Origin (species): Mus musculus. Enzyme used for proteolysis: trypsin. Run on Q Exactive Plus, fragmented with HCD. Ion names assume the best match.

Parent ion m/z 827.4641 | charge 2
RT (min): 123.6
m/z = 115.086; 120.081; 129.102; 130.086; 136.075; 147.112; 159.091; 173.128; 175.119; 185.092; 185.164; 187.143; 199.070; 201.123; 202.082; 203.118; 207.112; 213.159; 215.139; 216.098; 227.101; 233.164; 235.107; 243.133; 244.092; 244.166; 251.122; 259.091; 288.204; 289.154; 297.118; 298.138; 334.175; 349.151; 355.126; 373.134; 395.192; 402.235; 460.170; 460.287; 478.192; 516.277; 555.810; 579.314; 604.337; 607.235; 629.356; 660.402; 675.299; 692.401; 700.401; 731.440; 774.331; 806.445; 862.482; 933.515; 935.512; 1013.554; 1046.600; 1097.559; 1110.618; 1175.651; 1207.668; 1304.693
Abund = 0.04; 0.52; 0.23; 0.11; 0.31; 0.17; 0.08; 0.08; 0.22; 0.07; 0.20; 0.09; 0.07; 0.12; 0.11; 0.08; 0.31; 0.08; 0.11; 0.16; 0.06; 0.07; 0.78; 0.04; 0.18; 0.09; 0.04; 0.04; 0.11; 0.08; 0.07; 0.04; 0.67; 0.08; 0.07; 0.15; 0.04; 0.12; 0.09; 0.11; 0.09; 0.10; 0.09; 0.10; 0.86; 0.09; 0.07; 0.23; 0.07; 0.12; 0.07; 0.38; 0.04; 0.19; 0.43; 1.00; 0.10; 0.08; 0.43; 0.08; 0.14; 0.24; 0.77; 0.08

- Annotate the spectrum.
  604.34 → y12^2+
235.11 → b2
1207.67 → y12
334.18 → b3
120.08 → imm(F)
207.11 → a2
129.10 → y1-H2O
185.16 → internal-VI-CO
147.11 → y1
1110.62 → y11
402.24 → y4
201.12 → y2-NH3
215.14 → internal-EL-CO
130.09 → y1-NH3
579.31 → internal-PPAELA
516.28 → y5
555.81 → y11^2+
213.16 → internal-VI
1013.55 → y10
629.36 → y6
700.40 → y7
185.09 → internal-PS
243.13 → internal-EL
298.14 → internal-PAE
395.19 → internal-PPAE

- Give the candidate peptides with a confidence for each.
  SFVIPPAELAINPSAK
How sure: 0.99
Looks chimeric with: FSNEEIAMATVTALR, charge 2, m/z 826.91; its peaks: y1 175.12, y2 288.20, b3 349.15, y4 460.29, b4 478.19, b5 607.24, y6 660.40, y7 731.44, y8 862.48, y9 933.52, y10 1046.60, y12 1304.69